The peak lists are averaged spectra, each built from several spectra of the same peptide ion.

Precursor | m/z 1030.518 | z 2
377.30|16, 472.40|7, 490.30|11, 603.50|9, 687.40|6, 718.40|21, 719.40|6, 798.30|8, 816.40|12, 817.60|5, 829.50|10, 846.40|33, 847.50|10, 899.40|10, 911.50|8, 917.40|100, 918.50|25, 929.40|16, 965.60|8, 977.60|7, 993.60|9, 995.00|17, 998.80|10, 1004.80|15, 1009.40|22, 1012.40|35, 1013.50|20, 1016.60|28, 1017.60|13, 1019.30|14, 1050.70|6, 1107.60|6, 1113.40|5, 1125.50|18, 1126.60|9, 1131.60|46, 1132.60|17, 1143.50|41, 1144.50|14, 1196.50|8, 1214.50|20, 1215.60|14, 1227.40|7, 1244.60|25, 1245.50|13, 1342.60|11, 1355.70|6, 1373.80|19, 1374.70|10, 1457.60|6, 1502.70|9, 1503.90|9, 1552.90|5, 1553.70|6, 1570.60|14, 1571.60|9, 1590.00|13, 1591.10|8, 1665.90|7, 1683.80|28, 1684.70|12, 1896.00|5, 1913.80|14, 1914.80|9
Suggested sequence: LDELSEELDVAQDLLTEK
Probability: 0.99
Molecular formula: C88H146N20O36 | Calculated mass: 2059.0209 Da | Residues whose order the peaks leave open: L1-S5, T16-E17
Labelled peaks:
377.30|16 [y3], 472.40|7 [unassigned], 490.30|11 [y4], 603.50|9 [y5], 687.40|6 [unassigned], 718.40|21 [y6], 719.40|6 [y6 13C], 798.30|8 [b7-H2O], 816.40|12 [b7], 817.60|5 [b7 13C], 829.50|10 [unassigned], 846.40|33 [y7], 847.50|10 [y7 13C], 899.40|10 [y8-H2O], 911.50|8 [b8-H2O], 917.40|100 [y8], 918.50|25 [y8 13C], 929.40|16 [b8], 965.60|8 [unassigned], 977.60|7 [unassigned], 993.60|9 [unassigned], 995.00|17 [unassigned], 998.80|10 [unassigned], 1004.80|15 [unassigned], 1009.40|22 [unassigned], 1012.40|35 [unassigned], 1013.50|20 [unassigned], 1016.60|28 [y9], 1017.60|13 [y9 13C], 1019.30|14 [unassigned], 1050.70|6 [unassigned], 1107.60|6 [unassigned], 1113.40|5 [y10-H2O], 1125.50|18 [b10-H2O], 1126.60|9 [b10-H2O 13C], 1131.60|46 [y10], 1132.60|17 [y10 13C], 1143.50|41 [b10], 1144.50|14 [b10 13C], 1196.50|8 [b11-H2O], 1214.50|20 [b11], 1215.60|14 [b11 13C], 1227.40|7 [unassigned], 1244.60|25 [y11], 1245.50|13 [y11 13C], 1342.60|11 [b12], 1355.70|6 [y12-H2O], 1373.80|19 [y12], 1374.70|10 [y12 13C], 1457.60|6 [b13], 1502.70|9 [y13], 1503.90|9 [unassigned], 1552.90|5 [unassigned], 1553.70|6 [b14-NH3], 1570.60|14 [b14], 1571.60|9 [b14 13C], 1590.00|13 [unassigned], 1591.10|8 [unassigned], 1665.90|7 [b15-H2O], 1683.80|28 [b15], 1684.70|12 [b15 13C], 1896.00|5 [b17-H2O], 1913.80|14 [b17], 1914.80|9 [b17 13C]

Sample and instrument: Organism of origin: Schizosaccharomyces pombe. Ions fragmented via CID. Fragment m/z values are accurate only to about 0.5.